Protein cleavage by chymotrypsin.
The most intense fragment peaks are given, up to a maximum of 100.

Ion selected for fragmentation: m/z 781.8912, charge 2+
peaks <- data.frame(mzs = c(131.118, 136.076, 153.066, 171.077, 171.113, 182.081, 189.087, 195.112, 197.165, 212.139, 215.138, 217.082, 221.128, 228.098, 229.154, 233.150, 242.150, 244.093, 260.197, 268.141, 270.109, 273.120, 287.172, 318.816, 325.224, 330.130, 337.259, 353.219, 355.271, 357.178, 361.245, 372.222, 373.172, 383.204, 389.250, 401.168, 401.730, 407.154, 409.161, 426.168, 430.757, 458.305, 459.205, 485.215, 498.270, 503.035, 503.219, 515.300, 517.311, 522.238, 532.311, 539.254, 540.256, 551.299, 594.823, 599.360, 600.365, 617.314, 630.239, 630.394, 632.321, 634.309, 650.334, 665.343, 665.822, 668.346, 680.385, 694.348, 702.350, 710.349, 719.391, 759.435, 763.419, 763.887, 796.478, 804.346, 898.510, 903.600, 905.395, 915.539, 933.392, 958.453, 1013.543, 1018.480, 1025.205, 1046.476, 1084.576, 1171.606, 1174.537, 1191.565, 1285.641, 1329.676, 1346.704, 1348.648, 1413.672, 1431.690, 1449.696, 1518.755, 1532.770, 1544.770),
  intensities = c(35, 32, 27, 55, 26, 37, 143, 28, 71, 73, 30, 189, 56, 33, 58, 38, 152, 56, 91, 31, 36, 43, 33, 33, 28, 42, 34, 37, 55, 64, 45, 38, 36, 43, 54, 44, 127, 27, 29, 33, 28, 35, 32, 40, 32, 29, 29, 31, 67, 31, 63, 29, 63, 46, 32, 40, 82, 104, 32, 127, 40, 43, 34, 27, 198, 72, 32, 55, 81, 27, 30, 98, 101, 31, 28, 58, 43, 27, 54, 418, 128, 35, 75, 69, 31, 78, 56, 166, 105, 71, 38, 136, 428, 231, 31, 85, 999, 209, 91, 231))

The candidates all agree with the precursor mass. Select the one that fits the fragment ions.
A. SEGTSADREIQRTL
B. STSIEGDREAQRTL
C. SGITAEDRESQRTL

The answer is A. b and y ions that find a matching peak: 16 for A, 8 for B and 7 for C.

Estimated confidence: confident
Assigned peaks:
mz,ion
233.150,y2
389.250,y3
517.311,y4
630.394,y5
759.435,y6
915.539,y7
551.299,y9++
594.823,y10++
1346.704,y12
217.082,b2
804.346,b8
933.392,b9
1046.476,b10
1174.537,b11
665.822,b12++
1431.690,b13
215.138,y2-H2O
372.222,y3-NH3
898.510,y7-NH3
1013.543,y8-NH3
1084.576,y9-NH3
1171.606,y10-NH3
1329.676,y12-NH3
665.343,y12-NH3++
630.239,b7-H2O
1413.672,b13-H2O
189.087,a2
905.395,a9
1018.480,a10